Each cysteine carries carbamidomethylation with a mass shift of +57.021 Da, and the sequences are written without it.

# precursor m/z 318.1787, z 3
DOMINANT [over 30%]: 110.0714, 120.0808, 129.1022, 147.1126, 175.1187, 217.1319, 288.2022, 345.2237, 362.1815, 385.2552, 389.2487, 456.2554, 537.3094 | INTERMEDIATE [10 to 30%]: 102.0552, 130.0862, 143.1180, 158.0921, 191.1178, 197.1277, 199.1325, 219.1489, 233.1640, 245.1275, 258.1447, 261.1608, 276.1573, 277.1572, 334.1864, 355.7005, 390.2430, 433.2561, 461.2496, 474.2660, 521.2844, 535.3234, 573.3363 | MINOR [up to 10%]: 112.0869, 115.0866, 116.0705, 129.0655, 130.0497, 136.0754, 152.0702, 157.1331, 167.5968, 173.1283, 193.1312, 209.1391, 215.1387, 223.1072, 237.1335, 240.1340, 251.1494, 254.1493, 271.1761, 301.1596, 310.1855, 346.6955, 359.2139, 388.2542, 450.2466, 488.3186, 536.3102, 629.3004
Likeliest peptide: ELHVEGIR (0.99)
Modifications: none; Elemental formula: C41H69N13O13; Monoisotopic mass: 951.5138 Da; Explained intensity: 43%; Bonds covered: 6 of 7; Residues whose order the peaks leave open: E1-L2
Peak annotations: 102.0552 -> a1, 110.0714 -> H immonium, 112.0869 -> R-NH3 immonium, 158.0921 -> y1-NH3, 175.1187 -> y1, 209.1391 -> HV-CO internal, 215.1387 -> a2, 237.1335 -> HV internal, 240.1340 -> b4²⁺, 251.1494 -> LH internal, 271.1761 -> y2-NH3, 288.2022 -> y2, 345.2237 -> y3, 346.6955 -> y6-H2O²⁺, 355.7005 -> y6²⁺, 362.1815 -> b3-H2O, 456.2554 -> y4-H2O, 461.2496 -> b4-H2O, 474.2660 -> y4, 573.3363 -> y5

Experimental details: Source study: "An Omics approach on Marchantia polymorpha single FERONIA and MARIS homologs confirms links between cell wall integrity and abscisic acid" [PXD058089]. Sample species: Marchantia polymorpha. The sample: run type: fraction series; material: thallus with rhizoids; pooled conditions: Tak-1, Tak-2, Mpfer-1, Mpmri-1; extract: strong cation exchange fractionation; fraction: SCX fraction 8. Proteins were cut into peptides with trypsin. Setup: Q Exactive Plus, HCD.